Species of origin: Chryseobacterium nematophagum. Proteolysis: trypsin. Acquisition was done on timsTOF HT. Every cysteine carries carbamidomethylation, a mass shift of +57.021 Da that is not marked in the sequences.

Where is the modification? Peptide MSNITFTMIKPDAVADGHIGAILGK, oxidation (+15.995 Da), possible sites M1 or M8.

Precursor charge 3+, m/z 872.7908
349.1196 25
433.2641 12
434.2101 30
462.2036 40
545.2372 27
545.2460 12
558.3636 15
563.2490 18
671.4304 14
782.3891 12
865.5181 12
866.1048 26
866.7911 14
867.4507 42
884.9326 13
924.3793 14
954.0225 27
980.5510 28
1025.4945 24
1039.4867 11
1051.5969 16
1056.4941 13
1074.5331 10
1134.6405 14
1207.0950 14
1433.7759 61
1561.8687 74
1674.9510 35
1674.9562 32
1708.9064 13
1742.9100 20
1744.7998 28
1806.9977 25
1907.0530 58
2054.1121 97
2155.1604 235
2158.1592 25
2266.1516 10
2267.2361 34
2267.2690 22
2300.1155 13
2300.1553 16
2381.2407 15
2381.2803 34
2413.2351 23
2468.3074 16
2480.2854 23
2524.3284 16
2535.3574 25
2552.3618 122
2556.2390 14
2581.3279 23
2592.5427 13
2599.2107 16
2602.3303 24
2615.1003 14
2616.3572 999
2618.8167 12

With the modification on M1 there is a fit to y19 at 1907.0530, y20 at 2054.1121 and y21 at 2155.1604; with it on M8 there is not. M[Oxidation]SNITFTMIKPDAVADGHIGAILGK, with M1 as the site.

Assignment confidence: 0.99
Assignments: {"b3": 349.12, "y9(2+)": 433.26, "a4": 434.21, "b4": 462.20, "b5-18": 545.24, "y6": 558.36, "b5": 563.25, "y9": 865.52, "p-18(3+)": 866.79, "b8-18": 924.38, "y19(2+)": 954.02, "y10": 980.55, "y11": 1051.60, "y22(2+)": 1134.64, "b23(2+)": 1207.10, "y15": 1433.78, "y16": 1561.87, "y17": 1674.96, "y19": 1907.05, "y20": 2054.11, "y21": 2155.16, "b22": 2300.16, "b23": 2413.24, "p": 2616.36}